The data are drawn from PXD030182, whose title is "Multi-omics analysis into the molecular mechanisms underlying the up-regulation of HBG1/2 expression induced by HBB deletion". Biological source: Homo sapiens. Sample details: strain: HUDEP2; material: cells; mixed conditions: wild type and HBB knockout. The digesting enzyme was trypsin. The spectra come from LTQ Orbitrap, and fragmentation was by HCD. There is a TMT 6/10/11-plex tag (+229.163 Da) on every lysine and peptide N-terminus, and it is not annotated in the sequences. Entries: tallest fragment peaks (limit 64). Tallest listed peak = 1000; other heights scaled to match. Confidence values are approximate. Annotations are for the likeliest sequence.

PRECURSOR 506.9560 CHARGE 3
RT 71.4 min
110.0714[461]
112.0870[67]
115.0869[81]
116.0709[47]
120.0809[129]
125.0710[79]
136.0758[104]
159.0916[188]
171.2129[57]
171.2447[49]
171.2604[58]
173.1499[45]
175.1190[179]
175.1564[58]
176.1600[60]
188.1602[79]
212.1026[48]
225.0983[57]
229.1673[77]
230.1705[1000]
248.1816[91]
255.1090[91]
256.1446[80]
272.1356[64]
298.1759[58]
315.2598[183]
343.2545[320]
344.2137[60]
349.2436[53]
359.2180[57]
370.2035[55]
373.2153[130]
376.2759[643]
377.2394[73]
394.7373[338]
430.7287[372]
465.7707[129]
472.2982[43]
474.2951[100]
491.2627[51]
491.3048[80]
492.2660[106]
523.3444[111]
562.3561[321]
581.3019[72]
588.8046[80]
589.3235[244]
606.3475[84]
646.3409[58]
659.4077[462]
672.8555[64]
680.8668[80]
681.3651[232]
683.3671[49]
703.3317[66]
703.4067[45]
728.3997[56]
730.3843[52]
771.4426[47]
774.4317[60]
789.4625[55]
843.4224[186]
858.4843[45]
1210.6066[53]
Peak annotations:
376.2759	y1 +K
562.3561	y2 +W
659.4077	y3 +P
774.4317	y4 +D
465.7707	y5^2 +R
588.8046	y7^2 +MD
343.2545	b1 +L
474.2951	b2 +M
589.3235	b3 +D
373.2153	b4^2 +R
430.7287	b5^2 +D
728.3997	b4-17
843.4224	b5-17
315.2598	a1
272.1356	int. DR
112.0870	imm R-17
159.0916	imm W
230.1705	tag ion
Candidates, best first:
* LMDRDPWK, 0.99
Modifications: only the fixed ones
Formula: C63[13C]8H113N15[15N]2O17S
Calculated monoisotopic mass: 1517.8430 Da
Precursor error: +2.1 ppm
Matched intensity: 53%
Backbone bonds with an ion: 7 of 7
Protein match: Alpha-ketoglutarate-dependent dioxygenase alkB homolog 4 (ALKBH4, Q9NXW9)
Residues: 91-98
Precursor neutral mass: 1517.846 Da
Order not shown by the fragments: none